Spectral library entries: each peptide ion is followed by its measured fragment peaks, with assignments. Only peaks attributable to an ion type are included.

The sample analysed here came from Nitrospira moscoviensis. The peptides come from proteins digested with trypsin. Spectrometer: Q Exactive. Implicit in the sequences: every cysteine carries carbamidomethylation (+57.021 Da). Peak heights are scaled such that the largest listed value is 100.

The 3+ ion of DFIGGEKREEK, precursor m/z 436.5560
102.055 -> I=10 <imm(E)>
120.080 -> I=34 <imm(F)>
129.102 -> I=43 <y1-H2O>
130.086 -> I=17 <y1-NH3>
147.112 -> I=17 <y1>
235.106 -> I=100 <a2>
258.142 -> I=5 <y2-H2O>
263.102 -> I=19 <b2>
276.155 -> I=5 <y2>
438.228 -> I=6 <y7++>
457.736 -> I=17 <y8-H2O++>
466.741 -> I=52 <y8++>
523.281 -> I=20 <y9++>
689.387 -> I=6 <y5>
932.458 -> I=10 <y8>
Confidence in the match: 0.99

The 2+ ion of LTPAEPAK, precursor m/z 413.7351
70.066 -> I=48 <imm(P)>
74.060 -> I=11 <imm(T)>
84.045 -> I=5 <imm(E-H2O)>
84.081 -> I=14 <imm(K-NH3)>
86.097 -> I=100 <imm(L/I)>
102.055 -> I=5 <imm(E)>
129.102 -> I=16 <y1-H2O>
130.086 -> I=7 <y1-NH3>
141.102 -> I=7 <int(PA-CO)>
147.112 -> I=16 <y1>
169.096 -> I=19 <int(PA)>
187.143 -> I=47 <a2>
215.138 -> I=21 <b2>
218.151 -> I=4 <y2>
298.138 -> I=11 <int(PAE)>
306.669 -> I=37 <y6++>
315.202 -> I=42 <y3>
426.230 -> I=8 <y4-H2O>
466.228 -> I=4 <int(PAEPA)>
515.279 -> I=13 <y5>
612.331 -> I=22 <y6>
Confidence in the match: 0.99